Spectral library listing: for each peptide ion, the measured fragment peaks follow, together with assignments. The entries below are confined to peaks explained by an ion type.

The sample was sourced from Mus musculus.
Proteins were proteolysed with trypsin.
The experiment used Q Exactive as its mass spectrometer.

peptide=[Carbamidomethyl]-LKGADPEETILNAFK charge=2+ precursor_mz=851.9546
130.087 6 y1-NH3
143.118 77 a1
147.113 10 y1
186.088 6 internal-NA
227.103 6 internal-PE
294.182 13 y2
299.208 26 b2
356.145 10 internal-PEE
356.230 7 b3
365.218 7 y3
372.188 18 internal-KGAD
457.193 6 internal-PEET
479.262 18 y4
542.294 43 b5
592.346 17 y5
705.432 6 y6
766.902 18 y14++
806.483 8 y7
998.479 7 b9
1144.595 8 y10-NH3
1161.617 100 y10
1276.646 15 y11
1347.683 6 y12
1404.703 68 y13
Confidence in the match: fairly confident, 90%